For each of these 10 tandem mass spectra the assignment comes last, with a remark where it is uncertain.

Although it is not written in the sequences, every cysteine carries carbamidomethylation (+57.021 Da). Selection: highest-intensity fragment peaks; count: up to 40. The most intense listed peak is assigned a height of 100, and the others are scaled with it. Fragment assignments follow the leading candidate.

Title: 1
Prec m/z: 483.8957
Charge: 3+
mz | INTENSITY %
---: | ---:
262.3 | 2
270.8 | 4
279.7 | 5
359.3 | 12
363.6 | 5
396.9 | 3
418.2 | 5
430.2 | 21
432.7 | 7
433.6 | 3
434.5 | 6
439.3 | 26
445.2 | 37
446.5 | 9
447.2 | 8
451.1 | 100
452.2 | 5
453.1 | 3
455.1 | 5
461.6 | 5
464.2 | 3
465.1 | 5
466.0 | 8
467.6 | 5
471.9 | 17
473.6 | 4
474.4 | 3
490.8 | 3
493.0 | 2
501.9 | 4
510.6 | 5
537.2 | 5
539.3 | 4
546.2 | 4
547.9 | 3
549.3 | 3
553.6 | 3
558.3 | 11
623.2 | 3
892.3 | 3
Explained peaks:
262.3 y2
359.3 y3
430.2 y4
451.1 p-H3PO4+++
490.8 y9++
547.9 y10++
558.3 y5
892.3 b8
Ranked matches:
* EILNSS(ph)PAQAPSR | 90%
* EILNS(ph)SPAQAPSR | 5%
The doubt is over which residue is modified.
Formula: C57H97N18O24P; Backbone bonds with an ion: 6 of 12; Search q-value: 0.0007; Neutral mass: 1448.665 Da

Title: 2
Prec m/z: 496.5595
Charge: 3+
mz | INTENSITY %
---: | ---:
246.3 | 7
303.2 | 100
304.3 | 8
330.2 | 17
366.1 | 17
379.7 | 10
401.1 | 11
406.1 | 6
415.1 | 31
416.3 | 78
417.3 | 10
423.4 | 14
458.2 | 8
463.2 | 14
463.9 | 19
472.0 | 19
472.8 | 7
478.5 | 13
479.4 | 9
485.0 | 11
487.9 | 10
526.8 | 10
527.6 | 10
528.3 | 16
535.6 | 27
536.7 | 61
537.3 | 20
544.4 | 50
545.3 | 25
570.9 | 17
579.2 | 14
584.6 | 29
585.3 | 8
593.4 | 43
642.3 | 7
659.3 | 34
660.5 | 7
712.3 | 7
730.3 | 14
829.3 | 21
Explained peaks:
246.3 y2
303.2 y3
330.2 y6++
379.7 y7++
406.1 b7-H2O++
415.1 b7++
416.3 y4
417.3 y4 isotope
423.4 b8-H3PO4++
487.9 b9-H3PO4++
536.7 b9++
544.4 b10-H3PO4++
545.3 y5
593.4 b10++
642.3 y6-NH3
659.3 y6
660.5 y6 isotope
712.3 b6-H2O
730.3 b6
829.3 b7
Ranked matches:
* SRS(ph)FGDVNEIGAR | 55%
* S(ph)RSFGDVNEIGAR | 40%
The doubt is over which residue is modified.
Neutral mass: 1486.657 Da

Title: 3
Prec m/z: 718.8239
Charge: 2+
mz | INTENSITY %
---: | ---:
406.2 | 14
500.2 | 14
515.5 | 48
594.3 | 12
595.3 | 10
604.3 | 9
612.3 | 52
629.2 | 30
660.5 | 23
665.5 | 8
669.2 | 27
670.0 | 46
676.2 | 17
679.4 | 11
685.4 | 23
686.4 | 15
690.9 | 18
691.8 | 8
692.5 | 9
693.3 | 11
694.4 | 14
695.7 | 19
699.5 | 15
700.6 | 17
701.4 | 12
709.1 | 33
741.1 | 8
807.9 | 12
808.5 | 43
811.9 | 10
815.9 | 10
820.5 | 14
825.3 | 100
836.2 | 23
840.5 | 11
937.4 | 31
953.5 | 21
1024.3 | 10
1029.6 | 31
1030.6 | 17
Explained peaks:
500.2 y4
594.3 b7-H2O
612.3 b7
629.2 y5
670.0 p-H3PO4++
808.5 b9
825.3 y7
937.4 b10
953.5 y8
1024.3 y9
Ranked matches:
* GGGLQAQPVES(ph)NSL | 55%
* GGGLQAQPVESNS(ph)L | 35%
The doubt is over which residue is modified.
Neutral mass: 1435.633 Da

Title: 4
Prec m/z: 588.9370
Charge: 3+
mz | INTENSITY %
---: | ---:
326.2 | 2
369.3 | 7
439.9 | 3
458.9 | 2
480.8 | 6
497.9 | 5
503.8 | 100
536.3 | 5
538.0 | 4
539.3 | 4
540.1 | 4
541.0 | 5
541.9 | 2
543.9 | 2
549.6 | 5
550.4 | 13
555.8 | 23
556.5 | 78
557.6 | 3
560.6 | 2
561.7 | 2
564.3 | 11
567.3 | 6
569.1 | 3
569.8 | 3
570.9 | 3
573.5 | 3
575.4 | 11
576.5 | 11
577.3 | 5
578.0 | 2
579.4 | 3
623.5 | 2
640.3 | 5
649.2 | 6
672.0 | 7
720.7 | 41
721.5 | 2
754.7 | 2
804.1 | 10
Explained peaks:
326.2 b3
503.8 y10++
556.5 p-H3PO4+++
564.3 b7-H3PO4
575.4 y5
623.5 y13++
672.0 y14++
720.7 y15++
804.1 y16++
Ranked matches:
* SAS(ph)PPAAPADSSAPPHPK | 80%
* S(ph)ASPPAAPADSSAPPHPK | 5%
The doubt is over which residue is modified.
Neutral mass: 1763.789 Da

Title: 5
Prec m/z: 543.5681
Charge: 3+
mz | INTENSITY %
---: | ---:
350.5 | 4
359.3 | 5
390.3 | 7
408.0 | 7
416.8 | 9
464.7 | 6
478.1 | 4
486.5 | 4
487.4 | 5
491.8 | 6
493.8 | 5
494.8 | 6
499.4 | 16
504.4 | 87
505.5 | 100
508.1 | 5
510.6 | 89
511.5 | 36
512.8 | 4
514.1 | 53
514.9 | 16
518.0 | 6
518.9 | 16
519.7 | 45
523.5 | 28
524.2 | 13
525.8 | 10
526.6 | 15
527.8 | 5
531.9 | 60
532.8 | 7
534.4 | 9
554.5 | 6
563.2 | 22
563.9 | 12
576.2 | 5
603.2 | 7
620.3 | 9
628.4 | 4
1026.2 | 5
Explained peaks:
350.5 b7-H3PO4++
359.3 y6++
390.3 y3
416.8 y7++
464.7 b9-H3PO4++
504.4 y4
510.6 p-H3PO4+++
514.1 b9++ or b10-H3PO4++
563.2 b10++
603.2 y5
620.3 b11++
628.4 b12-H3PO4++
Ranked matches:
* KS(ph)LSDGEDNVNNTR | 55%
* KSLS(ph)DGEDNVNNTR | 40%
The doubt is over which residue is modified.
Neutral mass: 1627.682 Da

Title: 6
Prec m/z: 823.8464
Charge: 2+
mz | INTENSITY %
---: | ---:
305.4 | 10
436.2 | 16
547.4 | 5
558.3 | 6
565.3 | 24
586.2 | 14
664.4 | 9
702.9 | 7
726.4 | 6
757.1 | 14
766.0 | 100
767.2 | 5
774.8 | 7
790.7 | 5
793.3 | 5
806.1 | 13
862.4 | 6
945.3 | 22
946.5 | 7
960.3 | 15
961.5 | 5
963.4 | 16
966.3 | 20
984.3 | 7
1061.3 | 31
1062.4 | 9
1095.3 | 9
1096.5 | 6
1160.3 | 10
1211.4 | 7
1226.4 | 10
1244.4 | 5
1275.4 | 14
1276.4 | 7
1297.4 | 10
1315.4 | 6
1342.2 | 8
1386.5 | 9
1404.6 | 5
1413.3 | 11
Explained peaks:
305.4 y3
436.2 y4
547.4 y5-H2O
558.3 a5
565.3 y5
586.2 b5
664.4 y6
702.9 y12++
793.3 y7
862.4 y8-H3PO4
960.3 y8
961.5 y8 isotope
963.4 y9-H3PO4
984.3 b9-H3PO4
1061.3 y9
1160.3 y10
1211.4 b10
1244.4 b11-H3PO4
1275.4 y11
1276.4 y11 isotope
1315.4 b12-H3PO4
1342.2 b11
1386.5 y12-H2O
1404.6 y12
1413.3 b12
Ranked matches:
* IEEDVTS(ph)EVEMASK | 98%
Formula: C64H108N15O31PS; Backbone bonds with an ion: 11 of 13; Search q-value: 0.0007; Neutral mass: 1645.678 Da

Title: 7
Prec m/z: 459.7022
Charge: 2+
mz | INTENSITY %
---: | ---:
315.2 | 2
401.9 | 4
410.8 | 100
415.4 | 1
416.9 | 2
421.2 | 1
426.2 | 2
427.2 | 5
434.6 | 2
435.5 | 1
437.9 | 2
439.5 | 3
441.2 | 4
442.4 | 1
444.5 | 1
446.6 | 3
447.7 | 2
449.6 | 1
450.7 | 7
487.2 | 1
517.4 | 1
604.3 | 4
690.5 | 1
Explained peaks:
315.2 b2
410.8 p-H3PO4++
450.7 p-H2O++
604.3 y6
Ranked matches:
* S(ph)FSAEGLK | 55%
* AY(ph)SAADLK | 30%
More than one peptide fits the precursor and some of the fragments.
Neutral mass: 917.390 Da

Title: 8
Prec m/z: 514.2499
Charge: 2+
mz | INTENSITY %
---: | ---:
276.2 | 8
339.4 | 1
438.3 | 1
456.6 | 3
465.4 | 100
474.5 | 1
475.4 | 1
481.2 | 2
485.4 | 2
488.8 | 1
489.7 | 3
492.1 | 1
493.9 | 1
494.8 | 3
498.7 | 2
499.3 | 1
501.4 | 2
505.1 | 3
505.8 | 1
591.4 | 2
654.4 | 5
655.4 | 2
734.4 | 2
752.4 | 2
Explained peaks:
276.2 y2
438.3 b4-H3PO4
465.4 p-H3PO4++
654.4 b6-H3PO4
655.4 b6-H3PO4 isotope
752.4 b6
Ranked matches:
* RLS(ph)VSETR | 85%
Formula: C38H71N14O17P; Backbone bonds with an ion: 1 of 7; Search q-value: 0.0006; Neutral mass: 1026.485 Da

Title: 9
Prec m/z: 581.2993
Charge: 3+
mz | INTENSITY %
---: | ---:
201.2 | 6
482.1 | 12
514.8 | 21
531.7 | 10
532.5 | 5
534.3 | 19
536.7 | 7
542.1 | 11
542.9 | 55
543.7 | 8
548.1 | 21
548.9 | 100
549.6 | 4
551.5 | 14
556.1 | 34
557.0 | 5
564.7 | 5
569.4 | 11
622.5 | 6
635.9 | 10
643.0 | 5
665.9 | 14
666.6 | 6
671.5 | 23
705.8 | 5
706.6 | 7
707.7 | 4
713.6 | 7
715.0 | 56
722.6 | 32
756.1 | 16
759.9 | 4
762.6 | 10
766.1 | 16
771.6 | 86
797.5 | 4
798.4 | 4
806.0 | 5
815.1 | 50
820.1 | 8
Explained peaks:
201.2 b2
514.8 y13+++
548.9 p-H3PO4+++
556.1 b10++
564.7 b11-H3PO4++
569.4 b6-NH3
622.5 y11-H3PO4++
635.9 y10++
665.9 y12-H3PO4++
671.5 y11++
705.8 y12-H2O++
715.0 y12++
722.6 y13-H3PO4++
762.6 y13-H2O++
766.1 y14-H3PO4++
771.6 y13++
806.0 y14-H2O++
815.1 y14++
Ranked matches:
* ISLSANRTS(ph)TDKLQK | 45%
* ISLSANRTST(ph)DKLQK | 30%
* ISLSANRT(ph)STDKLQK | 20%
The doubt is over which residue is modified.
Neutral mass: 1740.876 Da

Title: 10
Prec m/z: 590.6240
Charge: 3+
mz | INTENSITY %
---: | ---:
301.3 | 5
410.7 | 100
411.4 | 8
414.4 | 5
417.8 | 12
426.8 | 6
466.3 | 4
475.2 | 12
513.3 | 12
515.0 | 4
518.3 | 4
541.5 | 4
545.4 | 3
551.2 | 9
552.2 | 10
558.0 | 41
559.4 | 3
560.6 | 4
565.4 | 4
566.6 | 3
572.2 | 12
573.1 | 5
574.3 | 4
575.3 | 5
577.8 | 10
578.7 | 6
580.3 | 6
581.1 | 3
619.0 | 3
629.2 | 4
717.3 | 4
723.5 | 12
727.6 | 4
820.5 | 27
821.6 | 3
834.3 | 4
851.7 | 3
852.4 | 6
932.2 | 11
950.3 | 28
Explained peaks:
410.7 y8++
426.8 b8-H3PO4++
475.2 b9-H3PO4++ or y9++
513.3 y5
558.0 p-H3PO4+++
580.3 b11-H3PO4++
717.3 b6-H2O
723.5 y7
820.5 y8
821.6 y8 isotope
852.4 b8-H3PO4
932.2 b8-H2O
950.3 b8
Ranked matches:
* (ac)-STHS(ph)SISQPPLPLAGR | 30%
* (ac)-S(ph)THSSISQPPLPLAGR | 25%
* (ac)-STHSS(ph)ISQPPLPLAGR | 20%
* (ac)-ST(ph)HSSISQPPLPLAGR | 10%
The doubt is over which residue is modified.
Neutral mass: 1768.850 Da

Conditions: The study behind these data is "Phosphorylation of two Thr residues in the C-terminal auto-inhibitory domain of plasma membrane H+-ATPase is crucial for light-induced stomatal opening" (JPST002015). Source organism: Arabidopsis thaliana. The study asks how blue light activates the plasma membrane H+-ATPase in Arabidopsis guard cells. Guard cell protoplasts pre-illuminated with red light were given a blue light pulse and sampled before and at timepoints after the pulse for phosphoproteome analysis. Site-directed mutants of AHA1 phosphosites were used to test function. Digestion: trypsin. Acquired on LTQ Orbitrap. The fragment scans are low resolution (about ±0.5 m/z).